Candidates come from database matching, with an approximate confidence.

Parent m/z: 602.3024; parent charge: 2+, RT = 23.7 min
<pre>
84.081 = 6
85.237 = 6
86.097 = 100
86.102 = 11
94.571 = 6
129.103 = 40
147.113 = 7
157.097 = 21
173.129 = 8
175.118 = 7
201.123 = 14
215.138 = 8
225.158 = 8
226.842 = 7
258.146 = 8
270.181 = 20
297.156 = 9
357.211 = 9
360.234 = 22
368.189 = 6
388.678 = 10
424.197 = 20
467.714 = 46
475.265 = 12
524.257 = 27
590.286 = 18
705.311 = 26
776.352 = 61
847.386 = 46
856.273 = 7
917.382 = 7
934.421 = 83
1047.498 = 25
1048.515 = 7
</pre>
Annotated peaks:
  175.118 y1
  360.234 y3
  475.265 y4
  590.286 y5
  705.311 y6
  776.352 y7
  388.678 y7++
  847.386 y8
  424.197 y8++
  934.421 y9
  467.714 y9++
  1047.498 y10
  524.257 y10++
  157.097 b2
  270.181 b3
  357.211 b4
  917.382 y9-NH3
  129.103 a2
  173.129 int IS-CO
  201.123 int IS
  84.081 imm(K-NH3)
  86.097 imm(L/I)
Leading candidate: GVISAADDDKGR
Confidence: 99%
Calculated mass: 1202.5891 Da
Matched intensity: 88%
Bonds covered: 9 of 11
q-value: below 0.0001
Protein match: Pseudouridine synthase (BATR1942_09460, A0ABN3ZA07)
Location: 70-81
Protein's organism: Bacillus atrophaeus
Observed mass: 1202.590 Da
Order not shown by the fragments: G1-V2, K10-G11

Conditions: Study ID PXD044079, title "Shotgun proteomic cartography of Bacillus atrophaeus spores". Sample source (organism): Bacillus atrophaeus ATCC 9372. Recorded for this sample: strain: ATCC 9372; material: spores; extract: SDS-PAGE single band, trypsin digest. The sample was digested using trypsin. Data acquired on Q Exactive HF.